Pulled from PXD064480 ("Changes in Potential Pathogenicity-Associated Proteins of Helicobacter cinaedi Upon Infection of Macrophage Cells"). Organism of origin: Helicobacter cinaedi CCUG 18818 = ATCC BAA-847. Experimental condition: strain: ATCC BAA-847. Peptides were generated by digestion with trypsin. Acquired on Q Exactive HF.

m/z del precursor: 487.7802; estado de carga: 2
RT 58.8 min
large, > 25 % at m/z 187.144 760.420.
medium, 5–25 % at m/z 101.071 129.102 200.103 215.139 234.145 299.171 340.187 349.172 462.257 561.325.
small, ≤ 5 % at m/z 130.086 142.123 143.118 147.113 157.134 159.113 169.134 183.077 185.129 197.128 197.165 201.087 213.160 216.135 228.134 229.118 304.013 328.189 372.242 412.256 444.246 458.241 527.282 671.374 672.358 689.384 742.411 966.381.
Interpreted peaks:
| m/z | ion |
|---|---|
| 101.071 | immonium Q |
| 129.102 | y1-H2O |
| 130.086 | y1-NH3 |
| 147.113 | y1 |
| 157.134 | int IA-CO |
| 185.129 | int IA |
| 187.144 | a2 |
| 197.128 | b2-H2O |
| 200.103 | int AQ |
| 213.160 | int VL |
| 215.139 | b2 |
| 216.135 | y2-H2O |
| 228.134 | int QV |
| 229.118 | int LD |
| 234.145 | y2 |
| 299.171 | int AQV |
| 328.189 | int VLD |
| 349.172 | y3 |
| 412.256 | int IAQV |
| 444.246 | y4-H2O |
| 462.257 | y4 |
| 561.325 | y5 |
| 671.374 | y6-H2O |
| 672.358 | y6-NH3 |
| 689.384 | y6 |
| 742.411 | y7-H2O |
| 760.420 | y7 |
Sequence: TIAQVLDSK
Confidence in the match: almost certain
Modified residues: none
Elemental formula: C42H75N11O15
Calculated mass: 973.5444 Da
Error: +1.5 ppm
Species: Helicobacter cinaedi